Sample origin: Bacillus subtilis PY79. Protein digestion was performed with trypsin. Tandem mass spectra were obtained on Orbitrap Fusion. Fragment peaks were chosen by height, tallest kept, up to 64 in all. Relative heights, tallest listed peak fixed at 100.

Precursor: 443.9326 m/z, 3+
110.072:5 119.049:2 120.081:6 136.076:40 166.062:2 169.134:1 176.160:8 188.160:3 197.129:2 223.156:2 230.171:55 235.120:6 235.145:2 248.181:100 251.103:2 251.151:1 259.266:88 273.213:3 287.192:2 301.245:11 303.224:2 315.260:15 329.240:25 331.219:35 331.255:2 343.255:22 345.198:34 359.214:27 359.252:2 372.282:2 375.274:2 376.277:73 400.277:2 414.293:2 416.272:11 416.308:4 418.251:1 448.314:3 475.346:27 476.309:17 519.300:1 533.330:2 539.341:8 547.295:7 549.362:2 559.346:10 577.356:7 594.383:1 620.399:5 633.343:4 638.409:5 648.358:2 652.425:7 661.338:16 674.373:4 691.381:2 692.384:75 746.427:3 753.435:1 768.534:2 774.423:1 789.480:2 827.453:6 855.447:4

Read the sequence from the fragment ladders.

The precursor, m/z 443.9326 with charge state 3+, has neutral mass 1328.776 Da.

y-ion series, C-terminus onward, starting at 19.018 (water plus a proton):
y1 376.277: +357.259 = K(+229.16)
y2 475.346: +99.069 = V
y3 638.409: +163.063 = Y
y4 753.435: +115.026 = D
From the last y ion to the whole peptide (MH+): 576.35 = a stretch of undetermined residues

We read the b series from the N-terminus, starting from a proton (1.007):
b1 329.240: +328.233 = V with the terminal +229.16
b2 476.309: +147.069 = F
b3 577.356: +101.047 = T
b4 692.384: +115.028 = D
b5 855.447: +163.063 = Y
Gap from the last b ion to MH+ - H2O: 456.33 = a gap that fits K(+229.16) + V (order open)

Record: peptide [TMT6plex]-VFTDYVK[TMT6plex], matched; mass 1328.775 Da, calculated.

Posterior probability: 0.99
Peaks accounted for:
* 120.081 = immonium F
* 136.076 = immonium Y
* 230.171 = tag ion
* 301.245 = a1
* 329.240 = b1
* 359.252 = y1-17
* 376.277 = y1
* 448.314 = a2
* 475.346 = y2
* 476.309 = b2
* 549.362 = a3
* 559.346 = b3-18
* 577.356 = b3
* 620.399 = y3-18
* 638.409 = y3
* 674.373 = b4-18
* 692.384 = b4
* 753.435 = y4
* 827.453 = a5
* 855.447 = b5